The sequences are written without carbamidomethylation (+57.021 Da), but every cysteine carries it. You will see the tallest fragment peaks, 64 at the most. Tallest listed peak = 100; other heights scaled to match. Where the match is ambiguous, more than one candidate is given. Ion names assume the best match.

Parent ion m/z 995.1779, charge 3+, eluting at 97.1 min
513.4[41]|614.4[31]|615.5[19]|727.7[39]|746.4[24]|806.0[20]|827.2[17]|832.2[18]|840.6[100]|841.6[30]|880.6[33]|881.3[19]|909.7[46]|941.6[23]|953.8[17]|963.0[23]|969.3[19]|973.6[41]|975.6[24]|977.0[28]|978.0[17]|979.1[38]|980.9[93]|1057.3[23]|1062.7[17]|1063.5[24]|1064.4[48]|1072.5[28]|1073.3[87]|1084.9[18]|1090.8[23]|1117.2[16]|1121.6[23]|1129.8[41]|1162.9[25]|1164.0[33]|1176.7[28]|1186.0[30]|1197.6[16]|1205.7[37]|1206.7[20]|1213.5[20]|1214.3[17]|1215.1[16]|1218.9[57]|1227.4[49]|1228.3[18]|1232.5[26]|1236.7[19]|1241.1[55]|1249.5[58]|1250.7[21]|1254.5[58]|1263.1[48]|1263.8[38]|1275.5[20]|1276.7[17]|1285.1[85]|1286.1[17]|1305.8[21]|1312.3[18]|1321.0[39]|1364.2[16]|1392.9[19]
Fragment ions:
y4 513.4
y5 614.4
y6 727.7
b14^2 746.4
y7 840.6
y7 isotope 841.6
y18^2 1057.3
b20-H2O^2 1063.5
b20^2 1072.5
b22^2 1186.0
y10 1205.7
y10 isotope 1206.7
b23-H2O^2 1227.4
y21^2 1249.5
y22^2 or b24^2 1285.1
Top candidate: GSLSAAQQQLVQLETSVYSDILTPLQR with a potassium ion in place of a proton (+37.956 Da); the site is not settled [possible, 40%]

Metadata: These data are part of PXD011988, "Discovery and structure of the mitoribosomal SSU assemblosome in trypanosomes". Sample source (organism): Trypanosoma brucei brucei TREU927. Conditions of this sample: strain: TREU927; material: affinity-purified mitoribosomal small subunit assembly intermediate. The peptides come from proteins digested with trypsin. Instrument = LTQ Orbitrap Elite. MS2 resolution: low (0.5 m/z tolerance).